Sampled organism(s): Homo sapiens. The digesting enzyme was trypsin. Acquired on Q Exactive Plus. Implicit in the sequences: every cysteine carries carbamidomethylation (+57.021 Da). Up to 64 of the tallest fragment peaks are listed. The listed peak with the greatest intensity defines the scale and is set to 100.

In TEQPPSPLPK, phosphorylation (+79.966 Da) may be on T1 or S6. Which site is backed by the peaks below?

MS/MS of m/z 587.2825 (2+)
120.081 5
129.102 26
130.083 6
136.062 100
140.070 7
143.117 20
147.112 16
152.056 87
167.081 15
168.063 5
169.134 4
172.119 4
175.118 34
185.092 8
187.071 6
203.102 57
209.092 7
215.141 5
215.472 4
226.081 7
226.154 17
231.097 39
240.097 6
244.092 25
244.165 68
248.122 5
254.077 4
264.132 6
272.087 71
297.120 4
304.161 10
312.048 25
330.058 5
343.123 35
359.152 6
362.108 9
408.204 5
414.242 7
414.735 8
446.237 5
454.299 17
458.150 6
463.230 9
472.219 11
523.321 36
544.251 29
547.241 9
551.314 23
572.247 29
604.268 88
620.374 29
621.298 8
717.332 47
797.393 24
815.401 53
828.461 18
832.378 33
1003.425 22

The ions b2 at 231.097, y5 at 621.298 and y7 at 815.401 fit S6 and not T1. Modified at S6: TEQPPS[+79.9663]PLPK.

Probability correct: 0.99
What each peak is: y5-NH3 = 604.27, y2 = 244.17, a2 = 203.10, y7 = 815.40, b2 = 231.10, y5-H3PO4 = 523.32, y6-H3PO4 = 620.37, internal-PPS[+79.9663]PL = 572.25, y1-H2O = 129.10, y7-H2O = 797.39, y2-H2O = 226.15, y4 = 454.30, y1 = 147.11, internal-PPS[+79.9663] = 362.11, y8-H2O++ = 463.23, y5 = 621.30, b3 = 359.15, y1-NH3 = 130.08, y7++ = 408.20